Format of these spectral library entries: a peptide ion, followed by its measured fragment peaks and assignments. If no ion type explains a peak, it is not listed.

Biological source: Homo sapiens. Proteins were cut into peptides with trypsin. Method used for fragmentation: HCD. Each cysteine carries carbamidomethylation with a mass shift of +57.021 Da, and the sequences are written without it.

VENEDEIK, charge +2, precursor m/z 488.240
129.103: 0.063 [y1-18]
147.114: 0.087 [y1]
201.125: 0.598 [a2]
229.120: 0.313 [b2]
244.095: 0.072 [internal EN]
260.200: 0.097 [y2]
504.269: 0.099 [y4]
633.311: 0.060 [y5]
730.328: 0.073 [y6-17]
747.359: 1.000 [y6]
858.388: 0.091 [y7-18]
876.404: 0.595 [y7]
Assignment confidence: near certain

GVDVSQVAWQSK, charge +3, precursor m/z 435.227
101.071: 0.121 [Q immonium]
129.102: 1.000 [a2]
130.086: 0.065 [y1-17]
147.113: 0.129 [y1]
157.097: 0.211 [b2]
159.092: 0.178 [W immonium]
169.097: 0.059 [internal VS-18]
187.108: 0.465 [internal VS]
198.088: 0.070 [internal SQ-18]
215.103: 0.161 [internal VD]
216.098: 0.197 [internal SQ]
230.129: 0.047 [internal AW-28]
234.145: 0.163 [y2]
258.123: 0.098 [internal AW]
272.124: 0.156 [b3]
315.144: 0.059 [internal WQ]
343.198: 0.051 [a4]
344.193: 0.116 [y3-18]
345.176: 0.140 [y3-17]
362.204: 0.097 [y3]
371.193: 0.057 [b4]
548.283: 0.213 [y4]
619.320: 0.251 [y5]
718.388: 0.099 [y6]
933.478: 0.039 [y8]
Assignment confidence: near certain

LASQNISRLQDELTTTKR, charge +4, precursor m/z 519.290
157.135: 0.666 [a2]
175.120: 0.191 [y1]
185.130: 0.442 [b2]
216.100: 0.456 [internal SQ]
303.684: 0.114 [y5^2+]
330.143: 0.106 [internal SQN]
360.228: 0.132 [y6^2+]
404.264: 0.124 [y3]
483.273: 0.102 [y12^3+]
505.314: 0.341 [y4]
514.791: 0.076 [precursor-18^4+]
515.037: 0.123 [precursor-17^4+]
515.285: 0.076 [precursor-17^4+ M+1]
558.980: 0.110 [y14^3+]
601.667: 0.085 [y15^3+]
606.362: 0.580 [y5]
630.677: 0.361 [y16^3+]
631.012: 0.464 [y16^3+ M+1]
654.358: 0.221 [y17^3+]
669.844: 0.074 [b12-17^2+]
680.885: 0.067 [y11^2+]
715.892: 0.077 [y12-17^2+]
719.447: 0.218 [y6]
724.403: 0.618 [y12^2+]
780.943: 0.281 [y13^2+]
827.433: 0.081 [b15-17^2+]
828.957: 0.059 [y14-18^2+]
829.454: 0.157 [y14-17^2+]
837.965: 1.000 [y14^2+]
848.490: 0.135 [y7]
893.486: 0.107 [y15-17^2+]
901.988: 0.085 [y15^2+]
963.517: 0.141 [y8]
Assignment confidence: near certain

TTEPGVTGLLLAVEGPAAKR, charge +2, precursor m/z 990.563
155.082: 0.420 [internal PG]
175.119: 0.916 [y1]
185.092: 0.425 [b2-18]
254.150: 0.511 [internal PGV]
314.136: 0.157 [b3-18]
355.197: 0.351 [internal PGVT]
412.218: 0.104 [internal PGVTG]
525.302: 0.231 [internal PGVTGL]
542.344: 0.097 [y5]
582.333: 0.098 [y6-17]
585.283: 0.113 [b6]
599.363: 0.523 [y6]
728.404: 0.313 [y7]
824.991: 0.166 [y17^2+]
827.476: 0.497 [y8]
898.512: 1.000 [y9]
1011.593: 0.806 [y10]
1124.676: 0.567 [y11]
1294.785: 0.483 [y13]
1395.832: 0.487 [y14]
1396.829: 0.553 [y14 M+1]
1648.979: 0.109 [y17]
Assignment confidence: near certain

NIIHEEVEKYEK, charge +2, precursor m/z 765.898
110.071: 0.383 [H immonium]
129.102: 0.281 [y1-18]
130.086: 0.088 [y1-17]
136.075: 0.099 [Y immonium]
147.113: 0.171 [y1]
200.139: 1.000 [a2]
223.155: 0.050 [internal IH-28]
228.134: 0.616 [b2]
251.150: 0.136 [internal IH]
258.144: 0.235 [y2-18]
267.108: 0.125 [internal HE]
276.155: 0.152 [y2]
341.217: 0.110 [b3]
380.192: 0.073 [internal IHE]
396.150: 0.070 [internal HEE]
439.217: 0.215 [y3]
478.276: 0.146 [b4]
495.218: 0.099 [internal HEEV]
567.313: 0.129 [y4]
595.787: 0.321 [y9^2+]
607.318: 0.098 [b5]
652.332: 0.121 [y10^2+]
696.355: 0.094 [y5]
736.361: 0.127 [b6]
795.423: 0.076 [y6]
835.431: 0.084 [b7]
924.466: 0.123 [y7]
964.471: 0.127 [b8]
1035.498: 0.056 [y8-18]
1053.507: 0.309 [y8]
1092.566: 0.052 [b9]
1190.565: 0.381 [y9]
1303.650: 0.143 [y10]
Assignment confidence: near certain